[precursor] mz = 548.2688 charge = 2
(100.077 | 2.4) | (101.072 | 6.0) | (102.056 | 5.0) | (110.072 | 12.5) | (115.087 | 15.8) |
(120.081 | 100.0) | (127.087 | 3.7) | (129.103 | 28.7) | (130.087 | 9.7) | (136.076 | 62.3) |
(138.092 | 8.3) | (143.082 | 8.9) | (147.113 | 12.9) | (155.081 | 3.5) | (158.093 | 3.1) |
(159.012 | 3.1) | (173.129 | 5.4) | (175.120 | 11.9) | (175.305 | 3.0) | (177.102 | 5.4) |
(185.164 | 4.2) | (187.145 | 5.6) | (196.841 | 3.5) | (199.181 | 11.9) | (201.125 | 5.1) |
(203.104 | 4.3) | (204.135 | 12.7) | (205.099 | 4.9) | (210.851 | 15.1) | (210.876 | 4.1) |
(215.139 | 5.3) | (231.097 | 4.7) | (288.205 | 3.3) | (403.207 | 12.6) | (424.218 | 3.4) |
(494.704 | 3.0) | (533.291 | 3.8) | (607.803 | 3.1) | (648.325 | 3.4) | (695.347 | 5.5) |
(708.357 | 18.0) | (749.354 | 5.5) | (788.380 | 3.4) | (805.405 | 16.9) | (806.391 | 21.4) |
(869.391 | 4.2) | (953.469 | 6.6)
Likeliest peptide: AAFGTDSLEGK
Reliability: 0.99
Mods: none
Elemental formula: C47H74N12O18
Monoisotopic mass: 1094.5244 Da
Error: -1.2 ppm
Backbone bonds with an ion: 7 of 10
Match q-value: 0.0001
From protein: Leucine dehydrogenase (yqiT, P54531)
Organism: Bacillus subtilis
Stretches of unproven order: S7-E9
Fragment assignments:
m/z 102.06: imm E
m/z 115.09: a2
m/z 120.08: imm F
m/z 129.10: y1-H2O
m/z 130.09: y1-NH3
m/z 143.08: b2
m/z 147.11: y1
m/z 173.13: internal SL-CO
m/z 177.10: internal FG-CO
m/z 201.13: internal SL
m/z 204.14: y2
m/z 205.10: internal FG
m/z 533.29: y5
m/z 648.33: y6
m/z 749.35: y7
m/z 788.38: y8-H2O
m/z 806.39: y8
m/z 953.47: y9

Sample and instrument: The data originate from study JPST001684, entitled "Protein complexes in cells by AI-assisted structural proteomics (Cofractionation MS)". The material is from Bacillus subtilis subsp. subtilis str. 168. Conditions of this sample: strain: 168. Digest: trypsin. Measured on Q Exactive.